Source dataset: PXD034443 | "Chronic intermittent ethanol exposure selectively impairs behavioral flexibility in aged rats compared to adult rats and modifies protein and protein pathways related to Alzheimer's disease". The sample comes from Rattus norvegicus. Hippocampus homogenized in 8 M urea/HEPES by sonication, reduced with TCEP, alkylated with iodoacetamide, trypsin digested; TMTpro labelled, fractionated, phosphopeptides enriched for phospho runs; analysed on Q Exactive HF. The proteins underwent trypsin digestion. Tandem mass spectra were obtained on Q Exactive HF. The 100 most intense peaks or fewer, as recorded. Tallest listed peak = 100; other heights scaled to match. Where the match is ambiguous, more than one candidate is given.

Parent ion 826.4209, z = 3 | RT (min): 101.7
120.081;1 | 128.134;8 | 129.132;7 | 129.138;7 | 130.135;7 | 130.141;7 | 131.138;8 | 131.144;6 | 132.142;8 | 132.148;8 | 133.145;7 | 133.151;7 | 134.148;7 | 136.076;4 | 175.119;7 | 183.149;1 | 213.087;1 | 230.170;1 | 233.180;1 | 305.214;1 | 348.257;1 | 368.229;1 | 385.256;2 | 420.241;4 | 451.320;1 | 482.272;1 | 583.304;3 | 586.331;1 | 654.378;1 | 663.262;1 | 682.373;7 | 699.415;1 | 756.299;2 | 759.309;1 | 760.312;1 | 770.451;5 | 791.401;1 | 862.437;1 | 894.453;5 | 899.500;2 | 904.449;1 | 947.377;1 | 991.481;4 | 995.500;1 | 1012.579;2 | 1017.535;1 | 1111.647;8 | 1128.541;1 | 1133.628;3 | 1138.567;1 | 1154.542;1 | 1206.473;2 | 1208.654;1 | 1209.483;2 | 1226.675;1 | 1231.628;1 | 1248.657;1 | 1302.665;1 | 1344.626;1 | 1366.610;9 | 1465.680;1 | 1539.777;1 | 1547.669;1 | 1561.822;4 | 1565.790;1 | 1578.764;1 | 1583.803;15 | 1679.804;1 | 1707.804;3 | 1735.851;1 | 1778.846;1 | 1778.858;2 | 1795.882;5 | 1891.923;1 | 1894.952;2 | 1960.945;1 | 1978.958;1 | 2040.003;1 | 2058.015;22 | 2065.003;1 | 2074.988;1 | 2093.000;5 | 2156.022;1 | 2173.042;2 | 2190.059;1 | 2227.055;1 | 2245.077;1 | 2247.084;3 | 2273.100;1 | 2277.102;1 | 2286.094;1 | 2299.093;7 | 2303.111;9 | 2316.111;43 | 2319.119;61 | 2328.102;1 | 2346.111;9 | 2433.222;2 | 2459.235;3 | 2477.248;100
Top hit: (+304.21)-DYVPDTYADVIEALSNPIR with a sodium ion in place of a proton (+21.982 Da) (unlocalised), probability 90%
From protein: 1-phosphatidylinositol 4,5-bisphosphate phosphodiesterase beta-1 (Plcb1, P10687)
Residues: 797-815
Observed mass: 2476.241 Da
Matched peaks: 175.119 -> y1 | 385.256 -> y3 | 586.331 -> y5 | 699.415 -> y6 | 770.451 -> y7 | 899.500 -> y8 | 1012.579 -> y9 | 1111.647 -> y10 | 1248.657 -> y11 | 1583.803 -> y14 | 1795.882 -> y16 | 1894.952 -> y17 | 2058.015 -> y18 | 420.241 -> b1 | 583.304 -> b2 | 682.373 -> b3 | 894.453 -> b5 | 995.500 -> b6 | 1366.610 -> b9 | 1465.680 -> b10 | 1578.764 -> b11 | 1707.804 -> b12 | 1778.846 -> b13 | 1891.923 -> b14 | 1978.958 -> b15 | 2093.000 -> b16 | 2190.059 -> b17 | 368.229 -> y3-NH3 | 482.272 -> y4-NH3 | 1231.628 -> y11-NH3 | 1302.665 -> y12-NH3 | 1565.790 -> y14-H2O | 1778.858 -> y16-NH3 | 2040.003 -> y18-H2O | 1960.945 -> b15-H2O | 2074.988 -> b16-H2O | 2173.042 -> b17-NH3 | 2286.094 -> b18-NH3 | 654.378 -> a3 | 1679.804 -> a12 | 2065.003 -> a16 | 2477.248 -> parent | 136.076 -> immonium Y | 305.214 -> whole tag | 128.134 -> tag reporter | 129.132 -> tag reporter | 129.138 -> tag reporter | 130.135 -> tag reporter | 130.141 -> tag reporter | 131.138 -> tag reporter | 131.144 -> tag reporter | 132.142 -> tag reporter | 132.148 -> tag reporter | 133.145 -> tag reporter | 133.151 -> tag reporter | 134.148 -> tag reporter